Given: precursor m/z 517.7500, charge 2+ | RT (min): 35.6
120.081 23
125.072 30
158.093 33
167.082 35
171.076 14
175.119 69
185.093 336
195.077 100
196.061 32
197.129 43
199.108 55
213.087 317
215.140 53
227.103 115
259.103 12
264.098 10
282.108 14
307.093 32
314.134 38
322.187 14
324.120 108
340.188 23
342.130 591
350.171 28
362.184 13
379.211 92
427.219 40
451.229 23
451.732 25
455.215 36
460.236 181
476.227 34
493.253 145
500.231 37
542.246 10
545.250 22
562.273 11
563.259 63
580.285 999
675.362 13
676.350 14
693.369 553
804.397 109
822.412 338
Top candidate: DPEISNGFR (prob. 99%)
Modifications: none; Chemical formula: C44H67N13O16; Calculated monoisotopic mass: 1033.4829 Da; Precursor mass error: +2.5 ppm; Share of listed intensity explained: 93%; Bonds covered: 8 of 8; Organism: Homo sapiens; Observed mass: 1033.485 Da; Residues the ladder does not order: none
Ion assignments: y5 580.29 | b3 342.13 | y6 693.37 | y7 822.41 | a2 185.09 | b2 213.09 | y8(2+) 460.24 | y4 493.25 | int(PE) 227.10 | y7-H2O 804.40 | b3-H2O 324.12 | b2-H2O 195.08 | y3 379.21 | y1 175.12 | y5-NH3 563.26 | int(PE-CO) 199.11 | a4 427.22 | a3 314.13 | b4 455.22 | y4-NH3 476.23 | y1-NH3 158.09 | y8-H2O(2+)+i 451.73 | y8-H2O(2+) 451.23 | int(PEI) 340.19 | Imm-F 120.08 | y2 322.19 | y6-H2O 675.36 | y3-NH3 362.18 | int(SNG) 259.10 | y5-H2O 562.27 | b5 542.25

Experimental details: The analysed material came from Homo sapiens. Digestion protease: trypsin. Fragmentation was carried out by HCD.